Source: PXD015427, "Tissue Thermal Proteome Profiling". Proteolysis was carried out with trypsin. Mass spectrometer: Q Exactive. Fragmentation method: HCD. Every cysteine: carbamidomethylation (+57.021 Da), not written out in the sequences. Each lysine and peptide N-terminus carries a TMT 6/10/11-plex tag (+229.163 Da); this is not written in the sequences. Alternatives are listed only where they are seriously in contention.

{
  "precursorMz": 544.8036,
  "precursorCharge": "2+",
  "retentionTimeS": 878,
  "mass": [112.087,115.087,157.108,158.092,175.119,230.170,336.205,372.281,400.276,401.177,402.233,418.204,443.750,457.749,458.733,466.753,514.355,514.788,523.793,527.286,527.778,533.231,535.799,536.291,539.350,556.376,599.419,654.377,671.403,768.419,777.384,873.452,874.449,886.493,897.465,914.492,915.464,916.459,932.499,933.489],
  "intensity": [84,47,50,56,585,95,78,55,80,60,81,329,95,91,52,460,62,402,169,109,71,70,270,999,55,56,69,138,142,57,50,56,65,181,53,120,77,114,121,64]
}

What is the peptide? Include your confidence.
GIRDNER (strong)

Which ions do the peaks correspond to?
- 536.291: precursor-NH3²⁺
- 175.119: y1
- 418.204: y3
- 535.799: precursor-H2O²⁺
- 886.493: a6
- 671.403: b4
- 654.377: b4-NH3
- 914.492: b6
- 230.170: cleaved tag
- 457.749: b6²⁺
- 112.087: Imm-R-NH3
- 400.276: b2
- 336.205: b4²⁺
- 533.231: y4
- 401.177: y3-NH3
- 768.419: b5-NH3
- 158.092: y1-NH3
- 556.376: b3
- 539.350: b3-NH3
- 372.281: a2
- 897.465: b6-NH3
- 157.108: y1-H2O

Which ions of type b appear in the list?
b2, b3, b4 and b6.

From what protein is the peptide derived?
Gelsolin (Gsn, Q68FP1), residues 244 to 250; the same sequence is also encoded elsewhere (other genes: 2).

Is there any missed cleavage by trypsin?
1 in total, after R3.